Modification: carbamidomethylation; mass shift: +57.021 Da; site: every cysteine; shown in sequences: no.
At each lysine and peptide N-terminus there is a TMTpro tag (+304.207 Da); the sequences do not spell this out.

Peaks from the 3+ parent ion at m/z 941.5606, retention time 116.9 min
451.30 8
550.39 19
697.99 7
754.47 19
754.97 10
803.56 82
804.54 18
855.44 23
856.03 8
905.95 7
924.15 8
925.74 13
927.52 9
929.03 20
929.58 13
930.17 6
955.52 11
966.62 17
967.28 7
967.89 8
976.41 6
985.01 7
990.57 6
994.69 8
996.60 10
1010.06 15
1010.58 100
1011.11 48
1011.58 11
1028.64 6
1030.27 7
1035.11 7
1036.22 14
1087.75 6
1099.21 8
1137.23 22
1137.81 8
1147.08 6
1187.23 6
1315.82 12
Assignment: KATLVCLISDFYPGVVK
Match probability: 99%
Chemical formula: C113[13C]21H219N23[15N]6O33S
Fragment ions:
| m/z | ion |
|---|---|
| 451.30 | y1 |
| 550.39 | y2 |
| 697.99 | b7++ |
| 754.47 | b8++ |
| 803.56 | y5 |
| 804.54 | y5 M+1 |
| 855.44 | b10++ |
| 929.03 | b11++ |
| 966.62 | y6 |
| 994.69 | a4 |
| 1010.58 | b12++ |
| 1087.75 | b14++ |
| 1137.23 | b15++ |
| 1315.82 | y9 |

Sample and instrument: The sample was sourced from Macaca mulatta. Sample details: run type: fraction series; material: seminal fluid; mixed conditions: pre-THC, moderate THC, heavy THC and post-discontinuation samples plus pooled reference. Proteins were subjected to digestion with trypsin. Acquired on Orbitrap Fusion. Low-resolution MS/MS; allow 0.5 m/z on fragment masses.